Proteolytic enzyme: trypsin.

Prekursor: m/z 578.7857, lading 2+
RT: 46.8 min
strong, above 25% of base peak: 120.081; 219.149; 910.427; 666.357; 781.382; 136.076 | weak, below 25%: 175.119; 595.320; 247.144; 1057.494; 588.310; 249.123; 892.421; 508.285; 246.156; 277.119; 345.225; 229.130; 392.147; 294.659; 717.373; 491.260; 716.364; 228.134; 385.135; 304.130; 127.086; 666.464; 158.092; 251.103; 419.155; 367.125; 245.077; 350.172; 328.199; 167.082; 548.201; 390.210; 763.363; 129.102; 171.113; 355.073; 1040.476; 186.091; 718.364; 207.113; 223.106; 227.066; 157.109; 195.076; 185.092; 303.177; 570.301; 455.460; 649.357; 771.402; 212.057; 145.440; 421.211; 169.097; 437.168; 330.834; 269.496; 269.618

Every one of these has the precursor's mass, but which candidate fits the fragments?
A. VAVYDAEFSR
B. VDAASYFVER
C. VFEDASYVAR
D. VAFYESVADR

Chosen: C (VFEDASYVAR). The number of matched b and y ions is 3 for A, 2 for B, 10 for C and 3 for D.

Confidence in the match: secure, 99%
Identified fragments:
m/z 175.119: y1
m/z 246.156: y2
m/z 345.225: y3
m/z 508.285: y4
m/z 595.320: y5
m/z 666.357: y6
m/z 781.382: y7
m/z 910.427: y8
m/z 1057.494: y9
m/z 247.144: b2
m/z 157.109: y1-H2O
m/z 158.092: y1-NH3
m/z 328.199: y3-NH3
m/z 491.260: y4-NH3
m/z 892.421: y8-H2O
m/z 1040.476: y9-NH3
m/z 219.149: a2
m/z 171.113: int(VA)
m/z 223.106: int(SY-CO)
m/z 227.066: int(ED-H2O)
m/z 245.077: int(ED)
m/z 249.123: int(FE-CO)
m/z 251.103: int(SY)
m/z 277.119: int(FE)
m/z 350.172: int(SYV)
m/z 392.147: int(FED)
m/z 421.211: int(ASYV)
m/z 437.168: int(DASY)
m/z 120.081: Imm-F
m/z 136.076: Imm-Y